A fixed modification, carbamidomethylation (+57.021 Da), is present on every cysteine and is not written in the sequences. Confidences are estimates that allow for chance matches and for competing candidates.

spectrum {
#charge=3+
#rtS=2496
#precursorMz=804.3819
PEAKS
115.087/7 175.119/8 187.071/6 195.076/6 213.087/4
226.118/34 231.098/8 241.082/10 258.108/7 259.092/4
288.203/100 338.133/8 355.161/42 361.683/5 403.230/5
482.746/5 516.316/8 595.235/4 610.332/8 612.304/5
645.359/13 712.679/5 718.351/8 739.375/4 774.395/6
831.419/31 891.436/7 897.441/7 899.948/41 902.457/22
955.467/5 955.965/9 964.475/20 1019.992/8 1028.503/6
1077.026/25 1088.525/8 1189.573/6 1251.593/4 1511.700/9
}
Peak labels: 175.119 = y1 | 288.203 = y2 | 403.230 = y3 | 516.316 = y4 | 645.359 = y5 | 774.395 = y6 | 831.419 = y7 | 902.457 = y8 | 1088.525 = y10 | 1189.573 = y11 | 899.948 = y16++ | 964.475 = y17++ | 1028.503 = y18++ | 1077.026 = y19++ | 718.351 = y19+++ | 259.092 = b2 | 891.436 = y16-NH3++ | 955.467 = y17-H2O++ | 955.965 = y17-NH3++ | 1019.992 = y18-NH3++ | 241.082 = b2-H2O | 338.133 = b3-H2O | 595.235 = b5-H2O | 231.098 = a2 | 187.071 = internal GE | 226.118 = internal PQ | 258.108 = internal QE | 355.161 = internal EPQ | 610.332 = internal PNRLE
Proposed sequence: EEPQEPNRLETGEAGEELDLR
Probability correct: 0.99
Calculated monoisotopic mass: 2410.1248 Da; From protein: Reticulon-2 (RTN2, O75298); Organism: Homo sapiens; Observed mass: 2410.124 Da; Order not shown by the fragments: P6-E10, G12-E13

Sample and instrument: In terms of species, the sample is from Homo sapiens. Ion dissociation was performed by HCD.